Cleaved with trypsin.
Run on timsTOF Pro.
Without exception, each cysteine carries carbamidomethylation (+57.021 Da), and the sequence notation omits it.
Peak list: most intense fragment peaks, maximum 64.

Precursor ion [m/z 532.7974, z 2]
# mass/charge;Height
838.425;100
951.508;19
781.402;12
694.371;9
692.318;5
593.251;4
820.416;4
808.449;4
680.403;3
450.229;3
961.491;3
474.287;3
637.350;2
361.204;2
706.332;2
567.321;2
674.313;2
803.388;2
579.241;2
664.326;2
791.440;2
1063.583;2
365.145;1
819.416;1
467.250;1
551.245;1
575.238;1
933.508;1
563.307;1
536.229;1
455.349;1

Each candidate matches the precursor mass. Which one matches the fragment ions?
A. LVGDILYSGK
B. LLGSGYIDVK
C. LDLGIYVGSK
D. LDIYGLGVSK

LLGSGYIDVK, candidate B. Match counts for b and y ions: 3 for A, 8 for B, 1 for C and 1 for D.

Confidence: near certain
Fragment assignments:
838.425  y8
951.508  y9
781.402  y7
694.371  y6
820.416  y8-H2O
474.287  y4
637.350  y5
361.204  y3
365.145  internal GSGY
819.416  b8
467.250  y9-H2O^2